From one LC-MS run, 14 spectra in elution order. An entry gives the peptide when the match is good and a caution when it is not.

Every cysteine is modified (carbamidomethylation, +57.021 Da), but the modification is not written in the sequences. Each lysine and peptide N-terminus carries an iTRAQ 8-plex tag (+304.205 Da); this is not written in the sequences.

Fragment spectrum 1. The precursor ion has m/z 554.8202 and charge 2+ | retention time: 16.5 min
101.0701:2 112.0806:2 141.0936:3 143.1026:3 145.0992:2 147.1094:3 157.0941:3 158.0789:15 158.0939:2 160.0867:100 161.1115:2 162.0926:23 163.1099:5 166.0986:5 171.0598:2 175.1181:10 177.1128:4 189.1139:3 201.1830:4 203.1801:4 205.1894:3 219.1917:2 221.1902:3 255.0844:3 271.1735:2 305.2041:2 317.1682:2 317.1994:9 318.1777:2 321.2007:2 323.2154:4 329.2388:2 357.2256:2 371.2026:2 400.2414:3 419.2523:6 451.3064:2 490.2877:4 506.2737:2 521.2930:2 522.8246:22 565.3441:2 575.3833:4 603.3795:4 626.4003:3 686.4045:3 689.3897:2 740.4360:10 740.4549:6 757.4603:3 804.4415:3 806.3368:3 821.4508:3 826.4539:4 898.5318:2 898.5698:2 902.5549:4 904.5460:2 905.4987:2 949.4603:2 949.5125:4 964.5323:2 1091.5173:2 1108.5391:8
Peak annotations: y(1)-17 = 158.0939, y(1) = 175.1181, y(2)-17 = 271.1735, b(1) = 419.2523, b(2) = 490.2877, y(4) = 506.2737, prec-64^2 = 522.8246, a(3) = 575.3833, b(3) = 603.3795, y(6)-64 = 626.4003, b(5) = 821.4508
Sequence: NAIM(ox)AIR
Certainty: leaning
Next best: NAISMIR [doubtful]
More than one peptide fits the precursor and some of the fragments.

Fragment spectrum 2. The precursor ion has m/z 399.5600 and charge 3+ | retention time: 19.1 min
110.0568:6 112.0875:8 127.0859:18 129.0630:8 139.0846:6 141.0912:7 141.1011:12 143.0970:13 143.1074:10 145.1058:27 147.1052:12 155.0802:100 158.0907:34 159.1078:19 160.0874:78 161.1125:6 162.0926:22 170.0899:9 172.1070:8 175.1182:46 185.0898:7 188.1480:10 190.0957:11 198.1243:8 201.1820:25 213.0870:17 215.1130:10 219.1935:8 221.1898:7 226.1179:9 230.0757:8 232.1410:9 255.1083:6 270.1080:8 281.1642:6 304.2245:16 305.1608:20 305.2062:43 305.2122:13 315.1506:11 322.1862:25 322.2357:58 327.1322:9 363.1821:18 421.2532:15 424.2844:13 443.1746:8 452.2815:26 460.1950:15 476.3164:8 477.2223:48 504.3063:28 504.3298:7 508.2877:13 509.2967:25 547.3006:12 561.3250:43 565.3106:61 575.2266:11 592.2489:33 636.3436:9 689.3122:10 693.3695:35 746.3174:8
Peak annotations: imm(R-17) = 112.0875, y(1)-17 = 158.0907, y(1) = 175.1182, y(2)-17 = 305.1608, intact tag = 305.2122, y(2) = 322.1862, y(3) = 421.2532, a(2) = 476.3164, b(2) = 504.3063, y(4) = 508.2877, b(3) = 561.3250, y(5) = 636.3436, y(6) = 693.3695
Sequence: QAGQSVFR
Certainty: confident
Next best: none close
Matched intensity: 24%
Species: Mus musculus

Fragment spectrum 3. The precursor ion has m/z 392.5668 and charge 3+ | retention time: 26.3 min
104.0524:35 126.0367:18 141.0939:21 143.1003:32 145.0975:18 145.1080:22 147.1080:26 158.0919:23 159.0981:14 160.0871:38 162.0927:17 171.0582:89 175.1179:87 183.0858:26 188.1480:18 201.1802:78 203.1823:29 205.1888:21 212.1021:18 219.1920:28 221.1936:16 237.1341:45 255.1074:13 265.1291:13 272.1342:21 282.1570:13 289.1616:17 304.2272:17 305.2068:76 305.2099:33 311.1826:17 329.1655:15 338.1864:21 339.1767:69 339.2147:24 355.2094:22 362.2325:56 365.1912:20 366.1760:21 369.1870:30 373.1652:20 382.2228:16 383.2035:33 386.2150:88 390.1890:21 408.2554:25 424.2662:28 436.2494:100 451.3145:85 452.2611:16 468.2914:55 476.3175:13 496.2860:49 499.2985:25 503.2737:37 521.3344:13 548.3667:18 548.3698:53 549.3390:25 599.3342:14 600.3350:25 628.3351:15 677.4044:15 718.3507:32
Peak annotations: imm(M) = 104.0524, y(1)-17 = 158.0919, y(1) = 175.1179, y(2)-17 = 272.1342, y(2) = 289.1616, intact tag = 305.2099, y(3)-17 = 369.1870, y(3) = 386.2150, a(1) = 408.2554, b(1) = 436.2494, y(4) = 499.2985, a(2) = 521.3344, b(2) = 549.3390, b(3) = 677.4044
Sequence: MLQIPNR
Certainty: confident
Next best: none close
Matched intensity: 26%
Species: Mus musculus

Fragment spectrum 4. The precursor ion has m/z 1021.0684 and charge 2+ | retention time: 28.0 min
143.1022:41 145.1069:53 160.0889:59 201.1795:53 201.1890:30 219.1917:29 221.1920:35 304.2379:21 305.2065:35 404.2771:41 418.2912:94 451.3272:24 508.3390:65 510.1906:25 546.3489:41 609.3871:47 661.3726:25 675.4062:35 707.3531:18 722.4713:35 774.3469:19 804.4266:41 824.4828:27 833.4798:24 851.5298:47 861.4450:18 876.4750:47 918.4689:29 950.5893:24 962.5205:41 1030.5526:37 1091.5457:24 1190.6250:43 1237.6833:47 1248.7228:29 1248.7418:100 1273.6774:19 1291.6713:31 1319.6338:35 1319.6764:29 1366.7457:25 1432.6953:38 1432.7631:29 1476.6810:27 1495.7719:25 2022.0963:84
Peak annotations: b(1) = 418.2912, y(2) = 508.3390, b(2) = 546.3489, y(3) = 609.3871, b(3) = 675.4062, y(4) = 722.4713, b(4) = 804.4266, y(5) = 851.5298, b(5) = 861.4450, y(6) = 950.5893, b(6) = 962.5205, b(7) = 1091.5457, b(8) = 1190.6250, y(9) = 1237.6833, a(9) = 1291.6713, b(9) = 1319.6764, y(10) = 1366.7457, b(10) = 1432.7631, y(11) = 1495.7719
Sequence: IQEEGTEVELTGK
Certainty: confident
Next best: none close
Matched intensity: 42%
Species: Bos taurus

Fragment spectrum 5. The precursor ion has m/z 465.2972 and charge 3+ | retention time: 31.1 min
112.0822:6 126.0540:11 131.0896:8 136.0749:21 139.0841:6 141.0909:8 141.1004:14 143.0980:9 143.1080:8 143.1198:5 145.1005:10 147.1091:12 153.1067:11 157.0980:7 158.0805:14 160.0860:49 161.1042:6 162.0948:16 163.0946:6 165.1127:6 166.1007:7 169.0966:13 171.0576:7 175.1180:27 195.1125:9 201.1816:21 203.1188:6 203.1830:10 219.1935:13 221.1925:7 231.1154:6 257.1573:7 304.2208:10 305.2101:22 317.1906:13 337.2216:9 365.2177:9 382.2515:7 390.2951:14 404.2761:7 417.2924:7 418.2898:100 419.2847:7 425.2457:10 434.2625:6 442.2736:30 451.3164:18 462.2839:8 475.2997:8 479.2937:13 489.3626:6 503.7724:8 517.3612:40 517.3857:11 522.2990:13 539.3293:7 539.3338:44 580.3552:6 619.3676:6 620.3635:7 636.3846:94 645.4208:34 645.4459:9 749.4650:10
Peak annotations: internal-PA-28 = 141.1004, internal-PA = 169.0966, y(1) = 175.1180, internal-PP = 195.1125, y(2)-17 = 257.1573, intact tag = 305.2101, internal-PPAV = 365.2177, a(1) = 390.2951, b(1) = 418.2898, y(4)-17 = 425.2457, y(4) = 442.2736, a(2) = 489.3626, b(2) = 517.3612, y(5)-17 = 522.2990, y(5) = 539.3293, y(6) = 636.3846, b(3) = 645.4208, y(7) = 749.4650
Sequence: LVQLPPPAVR
Certainty: confident
Next best: none close
Matched intensity: 48%
Species: Mus musculus

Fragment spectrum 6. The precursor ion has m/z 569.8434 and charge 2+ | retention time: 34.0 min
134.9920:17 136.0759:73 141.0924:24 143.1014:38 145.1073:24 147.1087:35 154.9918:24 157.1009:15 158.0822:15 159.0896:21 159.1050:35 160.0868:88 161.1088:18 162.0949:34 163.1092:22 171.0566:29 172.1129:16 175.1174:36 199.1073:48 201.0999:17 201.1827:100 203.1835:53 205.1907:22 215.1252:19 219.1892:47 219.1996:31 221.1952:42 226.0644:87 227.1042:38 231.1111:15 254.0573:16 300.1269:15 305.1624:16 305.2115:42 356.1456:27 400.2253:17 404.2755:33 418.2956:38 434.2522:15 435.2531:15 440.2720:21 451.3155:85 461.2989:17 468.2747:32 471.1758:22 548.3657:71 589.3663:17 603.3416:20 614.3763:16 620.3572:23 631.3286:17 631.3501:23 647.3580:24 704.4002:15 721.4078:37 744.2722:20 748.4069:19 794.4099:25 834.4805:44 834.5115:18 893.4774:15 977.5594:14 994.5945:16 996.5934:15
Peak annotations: y(1) = 175.1174, y(2)-17 = 305.1624, intact tag = 305.2115, b(1) = 418.2956, y(5) = 620.3572, y(6) = 721.4078
Sequence: ITANLFR
Certainty: leaning
Next best: LTGQFIR [doubtful]
More than one peptide fits the precursor and some of the fragments.

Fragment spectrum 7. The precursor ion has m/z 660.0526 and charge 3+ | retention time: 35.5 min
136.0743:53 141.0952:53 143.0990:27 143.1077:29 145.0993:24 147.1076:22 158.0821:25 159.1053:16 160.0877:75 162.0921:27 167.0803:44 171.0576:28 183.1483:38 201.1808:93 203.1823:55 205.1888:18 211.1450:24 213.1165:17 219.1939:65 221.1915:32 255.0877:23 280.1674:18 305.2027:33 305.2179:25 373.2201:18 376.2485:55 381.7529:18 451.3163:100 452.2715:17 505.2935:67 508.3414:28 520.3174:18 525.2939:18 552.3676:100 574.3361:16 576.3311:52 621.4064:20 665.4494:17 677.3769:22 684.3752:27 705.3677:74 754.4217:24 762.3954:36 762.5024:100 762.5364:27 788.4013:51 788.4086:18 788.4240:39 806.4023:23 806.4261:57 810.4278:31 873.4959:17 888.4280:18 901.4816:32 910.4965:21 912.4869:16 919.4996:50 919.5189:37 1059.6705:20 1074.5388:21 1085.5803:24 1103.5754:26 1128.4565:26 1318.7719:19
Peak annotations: b(1) = 376.2485, y(4)^2 = 381.7529, y(1) = 451.3163, b(2) = 505.2935, y(2) = 552.3676, b(3) = 576.3311, y(3) = 665.4494, a(4) = 677.3769, b(4) = 705.3677, y(4) = 762.5024, b(5)-18 = 788.4086, b(5) = 806.4261, b(6)-18 = 901.4816, b(6) = 919.4996, y(7) = 1059.6705, b(8)-18 = 1085.5803, b(8) = 1103.5754
Sequence: AEAETLPSLPITK
Certainty: fairly confident
Next best: none close
Matched intensity: 37%
Species: Mus musculus

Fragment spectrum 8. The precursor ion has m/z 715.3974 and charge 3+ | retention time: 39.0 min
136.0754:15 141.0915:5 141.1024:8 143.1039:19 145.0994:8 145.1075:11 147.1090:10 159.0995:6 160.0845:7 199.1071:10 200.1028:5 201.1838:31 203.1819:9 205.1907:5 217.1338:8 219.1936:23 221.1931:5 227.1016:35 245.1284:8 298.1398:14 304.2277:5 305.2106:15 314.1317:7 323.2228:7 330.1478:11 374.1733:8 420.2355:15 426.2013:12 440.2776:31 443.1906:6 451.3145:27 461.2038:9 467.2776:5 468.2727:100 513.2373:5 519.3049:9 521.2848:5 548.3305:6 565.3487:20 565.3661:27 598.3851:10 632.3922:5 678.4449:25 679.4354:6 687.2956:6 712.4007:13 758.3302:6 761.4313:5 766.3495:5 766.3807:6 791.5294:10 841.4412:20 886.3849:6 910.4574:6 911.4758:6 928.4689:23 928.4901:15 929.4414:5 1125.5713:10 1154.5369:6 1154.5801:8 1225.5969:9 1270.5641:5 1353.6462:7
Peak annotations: imm(Y) = 136.0754, internal-PE-28 = 199.1071, internal-AQ = 200.1028, internal-PF-28 = 217.1338, internal-PE = 227.1016, internal-PF = 245.1284, internal-PEA = 298.1398, intact tag = 305.2106, internal-ESP = 314.1317, internal-PFE = 374.1733, internal-PEAQ = 426.2013, a(1) = 440.2776, y(1) = 451.3145, internal-PFES = 461.2038, b(1) = 468.2727, y(2)-17 = 548.3305, y(2) = 565.3661, y(3) = 678.4449, internal-PFESPE = 687.2956, b(3) = 712.4007, y(4) = 791.5294, b(4) = 841.4412, b(5)-18 = 910.4574, b(5) = 928.4689, b(7) = 1154.5801, b(8) = 1225.5969, b(9) = 1353.6462
Sequence: YPFESPEAQLLNK
Certainty: confident
Next best: none close
Matched intensity: 58%
Species: Mus musculus

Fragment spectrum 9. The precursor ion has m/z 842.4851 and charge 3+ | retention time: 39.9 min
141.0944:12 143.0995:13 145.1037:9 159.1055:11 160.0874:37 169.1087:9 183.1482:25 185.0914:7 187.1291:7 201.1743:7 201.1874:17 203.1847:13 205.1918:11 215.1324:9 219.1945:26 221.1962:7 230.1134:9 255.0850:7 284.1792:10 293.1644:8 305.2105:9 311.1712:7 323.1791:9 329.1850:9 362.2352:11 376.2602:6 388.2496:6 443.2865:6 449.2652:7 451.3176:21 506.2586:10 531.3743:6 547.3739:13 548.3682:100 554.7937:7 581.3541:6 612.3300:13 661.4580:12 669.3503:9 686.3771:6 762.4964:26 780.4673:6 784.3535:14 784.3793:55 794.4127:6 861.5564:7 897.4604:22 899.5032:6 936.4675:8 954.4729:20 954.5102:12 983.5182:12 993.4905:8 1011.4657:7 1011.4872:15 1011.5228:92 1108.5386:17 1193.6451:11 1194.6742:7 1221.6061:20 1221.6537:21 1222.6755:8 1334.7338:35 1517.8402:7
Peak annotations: internal-TQ = 230.1134, intact tag = 305.2105, b(1) = 362.2352, b(2) = 449.2652, y(1) = 451.3176, y(2) = 548.3682, b(3) = 612.3300, y(3) = 661.4580, b(4) = 669.3503, y(4) = 762.4964, b(5) = 784.3793, y(5) = 861.5564, b(6) = 897.4604, b(7)-18 = 936.4675, b(7) = 954.4729, b(8)-18 = 993.4905, b(8) = 1011.4872, b(9) = 1108.5386, a(10) = 1193.6451, b(10) = 1221.6537, b(11) = 1334.7338
Sequence: GSYGDLGGPIITTQVTIPK
Certainty: confident
Next best: none close
Matched intensity: 45%
Species: Mus musculus

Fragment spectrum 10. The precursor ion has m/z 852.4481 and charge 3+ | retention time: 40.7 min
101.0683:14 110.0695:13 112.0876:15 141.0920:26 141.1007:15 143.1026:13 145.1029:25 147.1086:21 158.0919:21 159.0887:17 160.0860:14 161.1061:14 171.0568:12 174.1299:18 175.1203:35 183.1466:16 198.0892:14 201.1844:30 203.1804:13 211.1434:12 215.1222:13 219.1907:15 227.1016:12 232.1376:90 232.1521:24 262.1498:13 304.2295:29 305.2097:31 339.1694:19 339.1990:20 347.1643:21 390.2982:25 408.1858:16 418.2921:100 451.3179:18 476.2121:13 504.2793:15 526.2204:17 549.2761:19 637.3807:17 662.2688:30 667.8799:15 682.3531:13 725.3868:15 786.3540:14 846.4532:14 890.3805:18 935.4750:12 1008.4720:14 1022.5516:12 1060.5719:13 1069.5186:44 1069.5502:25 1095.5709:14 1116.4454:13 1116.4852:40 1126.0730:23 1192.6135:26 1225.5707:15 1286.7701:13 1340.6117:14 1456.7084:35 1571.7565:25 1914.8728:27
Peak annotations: imm(R-17) = 112.0876, y(1)-17 = 158.0919, y(1) = 175.1203, y(2) = 232.1376, intact tag = 305.2097, internal-PLQ = 339.1990, y(3) = 347.1643, a(1) = 390.2982, b(1) = 418.2921, y(4) = 476.2121, y(6) = 662.2688, y(14)^2 = 786.3540, prec-18^3 = 846.4532, y(8) = 890.3805, y(19)^2 = 1069.5186, y(10) = 1116.4852, y(13) = 1456.7084, y(14) = 1571.7565
Sequence: LPLQLDDAIRPEVEGEEDGR
Certainty: confident
Next best: none close
Matched intensity: 43%
Species: Mus musculus

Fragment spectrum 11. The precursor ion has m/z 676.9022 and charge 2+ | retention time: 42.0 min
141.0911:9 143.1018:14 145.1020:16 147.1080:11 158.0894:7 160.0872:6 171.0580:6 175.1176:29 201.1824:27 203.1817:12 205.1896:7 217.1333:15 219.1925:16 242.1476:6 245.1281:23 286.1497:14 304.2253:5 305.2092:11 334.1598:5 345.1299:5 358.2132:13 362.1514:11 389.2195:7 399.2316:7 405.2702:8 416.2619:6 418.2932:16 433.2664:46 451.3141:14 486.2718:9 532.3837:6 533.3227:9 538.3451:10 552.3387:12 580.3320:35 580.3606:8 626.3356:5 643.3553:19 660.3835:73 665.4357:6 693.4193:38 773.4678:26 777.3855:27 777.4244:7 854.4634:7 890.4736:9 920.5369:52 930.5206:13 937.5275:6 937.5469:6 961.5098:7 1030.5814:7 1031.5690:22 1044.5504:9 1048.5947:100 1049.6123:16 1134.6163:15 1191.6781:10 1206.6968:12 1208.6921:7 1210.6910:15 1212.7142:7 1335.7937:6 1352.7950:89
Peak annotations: y(1) = 175.1176, y(2)-17 = 286.1497, internal-FLP = 358.2132, internal-FLQ = 389.2195, y(3)-17 = 399.2316, y(3) = 416.2619, internal-PFLQ = 486.2718, y(5)-17 = 643.3553, y(5) = 660.3835, a(3) = 665.4357, b(3) = 693.4193, y(6) = 773.4678, y(7) = 920.5369, b(5) = 937.5469, prec = 1352.7950
Sequence: QFLPFLQR
Certainty: confident
Next best: none close
Matched intensity: 37%
Species: Mus musculus

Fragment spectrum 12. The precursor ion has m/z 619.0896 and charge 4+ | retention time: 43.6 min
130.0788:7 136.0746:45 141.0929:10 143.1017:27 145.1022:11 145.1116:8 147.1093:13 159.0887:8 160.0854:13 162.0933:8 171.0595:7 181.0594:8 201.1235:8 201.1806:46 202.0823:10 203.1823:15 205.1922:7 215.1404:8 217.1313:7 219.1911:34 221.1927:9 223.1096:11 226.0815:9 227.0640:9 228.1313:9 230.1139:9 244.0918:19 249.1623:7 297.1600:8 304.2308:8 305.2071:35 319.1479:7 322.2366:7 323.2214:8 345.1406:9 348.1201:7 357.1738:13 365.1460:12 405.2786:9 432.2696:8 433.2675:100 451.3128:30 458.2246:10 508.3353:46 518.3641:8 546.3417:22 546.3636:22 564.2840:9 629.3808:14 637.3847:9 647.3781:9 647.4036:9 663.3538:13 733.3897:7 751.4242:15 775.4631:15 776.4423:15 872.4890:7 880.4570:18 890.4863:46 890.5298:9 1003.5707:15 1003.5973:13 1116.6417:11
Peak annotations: imm(Y) = 136.0746, internal-NS = 202.0823, internal-LT = 215.1404, internal-TQ = 230.1139, internal-QD = 244.0918, internal-TQD = 345.1406, internal-QDL = 357.1738, internal-NSY = 365.1460, a(1) = 405.2786, b(1) = 433.2675, y(1) = 451.3128, internal-LTQD = 458.2246, y(2) = 508.3353, a(2) = 518.3641, b(2) = 546.3636, b(3)-18 = 629.3808, y(3) = 637.3847, b(3) = 647.4036, y(4) = 751.4242, b(4) = 775.4631, b(5)-18 = 872.4890, y(5) = 880.4570, b(5) = 890.4863, b(6) = 1003.5707, b(7) = 1116.6417
Sequence: QLTQDLLNSYIENEGK
Certainty: confident
Next best: none close
Matched intensity: 51%
Species: Mus musculus

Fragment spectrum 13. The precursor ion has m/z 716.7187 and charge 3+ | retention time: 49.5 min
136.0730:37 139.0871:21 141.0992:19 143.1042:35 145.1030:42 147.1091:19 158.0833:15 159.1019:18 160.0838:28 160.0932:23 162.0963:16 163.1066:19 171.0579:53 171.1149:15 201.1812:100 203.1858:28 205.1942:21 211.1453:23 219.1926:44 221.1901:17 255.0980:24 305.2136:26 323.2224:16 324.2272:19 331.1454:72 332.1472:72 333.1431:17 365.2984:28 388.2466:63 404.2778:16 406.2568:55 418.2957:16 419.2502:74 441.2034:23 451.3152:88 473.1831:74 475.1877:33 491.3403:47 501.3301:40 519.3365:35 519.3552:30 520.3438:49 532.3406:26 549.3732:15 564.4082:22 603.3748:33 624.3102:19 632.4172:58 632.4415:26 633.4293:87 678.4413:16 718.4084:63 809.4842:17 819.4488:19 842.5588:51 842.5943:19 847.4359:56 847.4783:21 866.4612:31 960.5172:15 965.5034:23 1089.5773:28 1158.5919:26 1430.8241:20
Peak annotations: imm(Y) = 136.0730, intact tag = 305.2136, b(1) = 419.2502, y(1) = 451.3152, b(2) = 532.3406, y(2) = 564.4082, b(3) = 603.3748, y(3) = 678.4413, b(4) = 718.4084, y(4) = 809.4842, a(5) = 819.4488, b(5) = 847.4359, b(6) = 960.5172, b(7) = 1089.5773, b(8)-18 = 1158.5919
Sequence: NLADEIESYMNLK
Certainty: confident
Next best: none close
Matched intensity: 25%
Species: Mus musculus

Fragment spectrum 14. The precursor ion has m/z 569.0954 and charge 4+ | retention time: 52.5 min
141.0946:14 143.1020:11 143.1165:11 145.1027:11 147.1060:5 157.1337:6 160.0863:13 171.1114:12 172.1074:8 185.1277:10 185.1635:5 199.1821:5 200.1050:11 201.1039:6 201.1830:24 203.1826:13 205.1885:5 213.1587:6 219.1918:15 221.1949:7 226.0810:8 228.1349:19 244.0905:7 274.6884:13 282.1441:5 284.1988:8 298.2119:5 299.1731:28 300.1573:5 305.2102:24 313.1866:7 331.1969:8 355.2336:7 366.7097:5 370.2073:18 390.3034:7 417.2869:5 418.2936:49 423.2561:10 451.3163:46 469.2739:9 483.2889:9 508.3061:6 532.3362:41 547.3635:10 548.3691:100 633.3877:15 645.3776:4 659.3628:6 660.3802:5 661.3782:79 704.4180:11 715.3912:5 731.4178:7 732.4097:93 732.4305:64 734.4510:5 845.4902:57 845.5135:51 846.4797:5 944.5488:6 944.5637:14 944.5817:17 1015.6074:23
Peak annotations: internal-VA-28 = 143.1165, internal-AI-28 = 157.1337, internal-VA = 171.1114, internal-AI = 185.1277, internal-IV-28 = 185.1635, internal-IV = 213.1587, internal-NE-18 = 226.0810, internal-VQ = 228.1349, internal-NE = 244.0905, y(2)^2 = 274.6884, internal-AII = 298.2119, intact tag = 305.2102, internal-QAI = 313.1866, internal-AIVA = 355.2336, internal-AVQA = 370.2073, a(1) = 390.3034, b(1) = 418.2936, y(1) = 451.3163, b(2) = 532.3362, y(2) = 548.3691, a(3) = 633.3877, y(3)-18 = 645.3776, b(3) = 661.3782, a(4) = 704.4180, b(4)-17 = 715.3912, b(4) = 732.4097, b(5) = 845.4902, b(6) = 944.5637, b(7) = 1015.6074
Sequence: INEAIVAVQAIIADPK
Certainty: confident
Next best: none close
Matched intensity: 62%
Species: Mus musculus

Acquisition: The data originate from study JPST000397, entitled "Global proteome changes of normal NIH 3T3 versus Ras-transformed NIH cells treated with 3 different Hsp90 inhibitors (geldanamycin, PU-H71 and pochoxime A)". The sample was taken from Mus musculus. Sample details: material: cultured fibroblast cells; time: 24 h treatment; medium: DMEM with 10% fetal bovine serum; mixed in run: normal NIH-3T3 and Ras-transformed NIH-3T3 cells treated with vehicle (DMSO), geldanamycin, PU-H71 or pochoxime A. The peptides result from digestion with trypsin. The instrument in this experiment was TripleTOF 5600.